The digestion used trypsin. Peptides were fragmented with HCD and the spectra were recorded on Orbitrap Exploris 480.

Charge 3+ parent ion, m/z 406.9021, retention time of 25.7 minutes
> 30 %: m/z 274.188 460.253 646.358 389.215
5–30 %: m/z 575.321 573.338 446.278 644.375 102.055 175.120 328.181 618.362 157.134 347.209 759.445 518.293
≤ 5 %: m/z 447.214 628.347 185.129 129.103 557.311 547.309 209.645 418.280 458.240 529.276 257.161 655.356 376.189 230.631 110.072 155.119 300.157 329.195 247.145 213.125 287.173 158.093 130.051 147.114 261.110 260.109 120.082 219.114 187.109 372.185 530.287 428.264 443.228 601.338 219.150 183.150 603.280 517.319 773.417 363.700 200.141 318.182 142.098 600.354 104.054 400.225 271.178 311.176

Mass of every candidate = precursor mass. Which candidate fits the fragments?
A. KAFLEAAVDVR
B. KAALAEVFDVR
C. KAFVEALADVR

Option C: KAFVEALADVR. b and y ions matched in the spectrum: 5 for A, 6 for B and 15 for C.

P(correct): 99%
Ions assigned:
- y1, 175.12
- y2, 274.19
- y3, 389.22
- y4, 460.25
- y4^2, 230.63
- y5, 573.34
- y5^2, 287.17
- y6, 644.38
- y7, 773.42
- b2, 200.14
- b3, 347.21
- b4, 446.28
- b5, 575.32
- b6, 646.36
- b7, 759.45
- y1-NH3, 158.09
- y2-NH3, 257.16
- y3-NH3, 372.19
- y4-NH3, 443.23
- b3-H2O, 329.20
- b4-H2O, 428.26
- b5-H2O, 557.31
- b6-H2O, 628.35
- a4, 418.28
- a6, 618.36
- internal AL-CO, 157.13
- internal AL, 185.13
- internal AF, 219.11
- internal FV-CO, 219.15
- internal FV, 247.15
- internal VEA, 300.16
- internal AFV, 318.18
- internal FVE, 376.19
- imm E, 102.06
- imm F, 120.08